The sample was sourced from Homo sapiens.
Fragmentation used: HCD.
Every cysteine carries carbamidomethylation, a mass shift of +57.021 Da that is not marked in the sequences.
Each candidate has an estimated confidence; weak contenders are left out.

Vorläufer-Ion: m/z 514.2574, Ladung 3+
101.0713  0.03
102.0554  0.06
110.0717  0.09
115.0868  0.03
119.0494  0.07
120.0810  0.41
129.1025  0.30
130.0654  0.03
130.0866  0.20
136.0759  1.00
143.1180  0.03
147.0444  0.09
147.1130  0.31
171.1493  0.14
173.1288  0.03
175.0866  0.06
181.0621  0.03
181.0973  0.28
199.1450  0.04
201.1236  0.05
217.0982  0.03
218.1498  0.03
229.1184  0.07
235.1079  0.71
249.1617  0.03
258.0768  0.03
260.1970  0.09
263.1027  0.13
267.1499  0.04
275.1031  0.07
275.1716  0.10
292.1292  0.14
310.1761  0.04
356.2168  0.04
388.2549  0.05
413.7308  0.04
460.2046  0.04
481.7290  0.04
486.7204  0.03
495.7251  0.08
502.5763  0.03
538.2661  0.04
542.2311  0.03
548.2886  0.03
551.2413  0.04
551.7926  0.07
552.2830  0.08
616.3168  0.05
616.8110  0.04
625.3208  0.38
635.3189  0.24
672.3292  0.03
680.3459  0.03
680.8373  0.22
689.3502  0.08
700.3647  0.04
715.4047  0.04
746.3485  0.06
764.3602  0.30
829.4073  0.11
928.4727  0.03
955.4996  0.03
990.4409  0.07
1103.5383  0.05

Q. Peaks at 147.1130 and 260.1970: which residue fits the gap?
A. For a gap of 113.0840, the match is leucine or isoleucine (L/I), with residue mass 113.0841.

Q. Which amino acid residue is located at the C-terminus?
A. Lysine (K)

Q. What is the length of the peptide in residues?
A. The peptide is 12 residues long.

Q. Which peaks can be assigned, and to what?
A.
ion	m/z
immonium Q	101.0713
immonium E	102.0554
immonium H	110.0717
immonium F	120.0810
y1-H2O	129.1025
y1-NH3	130.0866
immonium Y	136.0759
y1	147.1130
y4-NH3 2+	201.1236
y2	260.1970
b2-NH3	275.1031
b2	292.1292
y6 2+	356.2168
y7 2+	413.7308
y10-H2O 2+	616.3168
y10-NH3 2+	616.8110
y10 2+	625.3208
y11-H2O 2+	680.3459
y11-NH3 2+	680.8373
y11 2+	689.3502
y8	955.4996

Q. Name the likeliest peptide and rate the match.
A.
- YQFFEDRHSAIK [99%]

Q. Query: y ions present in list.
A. y1, y2, y6, y7, y8, y10 and y11.

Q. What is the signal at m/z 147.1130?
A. The signal at m/z 147.1130 corresponds to y1, namely the last residue (K), charge 1+.

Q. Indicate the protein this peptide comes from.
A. UDP-glucose:glycoprotein glucosyltransferase 1 (UGGT1, Q9NYU2), residues 966 to 977.

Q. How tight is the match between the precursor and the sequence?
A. That is an error of +2.2 ppm, since the calculated m/z is 514.2563.